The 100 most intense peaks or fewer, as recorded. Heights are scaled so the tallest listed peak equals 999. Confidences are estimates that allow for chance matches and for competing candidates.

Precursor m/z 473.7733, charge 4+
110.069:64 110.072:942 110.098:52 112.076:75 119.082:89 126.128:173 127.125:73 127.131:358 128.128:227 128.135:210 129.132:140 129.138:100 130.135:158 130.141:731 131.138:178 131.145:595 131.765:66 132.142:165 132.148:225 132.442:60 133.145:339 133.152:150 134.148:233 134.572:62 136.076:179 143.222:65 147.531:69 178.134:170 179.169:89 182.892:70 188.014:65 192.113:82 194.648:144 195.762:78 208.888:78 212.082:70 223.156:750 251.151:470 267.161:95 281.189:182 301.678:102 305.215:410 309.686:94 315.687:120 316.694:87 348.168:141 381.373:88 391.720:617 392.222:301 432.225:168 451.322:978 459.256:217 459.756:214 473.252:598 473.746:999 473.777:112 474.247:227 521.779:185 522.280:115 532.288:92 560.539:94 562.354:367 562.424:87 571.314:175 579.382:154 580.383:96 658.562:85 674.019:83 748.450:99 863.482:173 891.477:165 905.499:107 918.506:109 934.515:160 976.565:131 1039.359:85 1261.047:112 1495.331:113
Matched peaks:
110.072  Imm-H
126.128  tag reporter
127.125  tag reporter
127.131  tag reporter
128.128  tag reporter
128.135  tag reporter
129.132  tag reporter
129.138  tag reporter
130.135  tag reporter
130.141  tag reporter
131.138  tag reporter
131.145  tag reporter
132.142  tag reporter
132.148  tag reporter
133.145  tag reporter
133.152  tag reporter
134.148  tag reporter
136.076  Imm-Y
223.156  a2
251.151  b2
305.215  tag ion
348.168  b3-18
391.720  b6^2+
392.222  b6^2+ isotope
451.322  y1
473.777  p^4+
521.779  b8^2+
522.280  b8^2+ isotope
532.288  int(DFLR)
562.354  y2-17
571.314  b9^2+
579.382  y2
580.383  y2 isotope
Proposed peptide: HLDFLRYPVATQK(tmtpro) (99%)
Modifications: a TMTpro tag on K13 | Error: +0.0 ppm | Measured neutral mass: 1891.064 Da | Order taken from the database: H1-L2, D3-R6, Y7-P8, A10-T11

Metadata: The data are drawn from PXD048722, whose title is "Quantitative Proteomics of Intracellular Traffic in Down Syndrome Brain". The biological source of the sample is Mus musculus. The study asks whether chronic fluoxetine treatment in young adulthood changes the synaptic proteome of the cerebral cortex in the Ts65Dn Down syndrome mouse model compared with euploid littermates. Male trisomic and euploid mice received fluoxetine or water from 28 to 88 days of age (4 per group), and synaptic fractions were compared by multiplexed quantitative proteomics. Sample conditions: strain: Ts65Dn x B6C3F1 offspring; material: cerebral cortex synaptic fraction; extract: Triton-insoluble synaptic fraction. Proteolysis: trypsin. Instrument: Orbitrap Fusion.